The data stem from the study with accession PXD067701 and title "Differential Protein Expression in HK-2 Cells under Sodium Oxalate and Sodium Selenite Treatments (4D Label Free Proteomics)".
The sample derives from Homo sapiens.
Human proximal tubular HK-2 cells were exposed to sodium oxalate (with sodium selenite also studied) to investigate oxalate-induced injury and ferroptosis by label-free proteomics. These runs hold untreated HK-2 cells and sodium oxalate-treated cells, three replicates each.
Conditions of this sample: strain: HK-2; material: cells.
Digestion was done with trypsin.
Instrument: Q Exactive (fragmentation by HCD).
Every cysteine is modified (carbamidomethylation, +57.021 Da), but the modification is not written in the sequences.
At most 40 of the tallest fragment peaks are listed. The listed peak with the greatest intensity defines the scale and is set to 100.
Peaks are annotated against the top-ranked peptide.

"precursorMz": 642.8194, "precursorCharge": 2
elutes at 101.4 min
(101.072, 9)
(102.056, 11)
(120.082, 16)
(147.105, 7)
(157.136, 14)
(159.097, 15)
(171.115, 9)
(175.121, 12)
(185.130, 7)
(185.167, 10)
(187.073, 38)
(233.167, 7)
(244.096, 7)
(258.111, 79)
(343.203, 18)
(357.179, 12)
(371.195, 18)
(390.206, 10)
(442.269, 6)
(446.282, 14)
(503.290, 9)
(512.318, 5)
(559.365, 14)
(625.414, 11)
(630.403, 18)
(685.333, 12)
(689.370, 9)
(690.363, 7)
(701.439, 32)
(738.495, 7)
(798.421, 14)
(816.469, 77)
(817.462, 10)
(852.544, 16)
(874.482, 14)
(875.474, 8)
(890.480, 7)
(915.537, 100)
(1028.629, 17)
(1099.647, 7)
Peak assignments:
  175.121 y1 +R
  685.333 y5
  798.421 y6 +I
  102.056 a1
  120.082 imm F
Best match: EDELIEFFSR - 0.50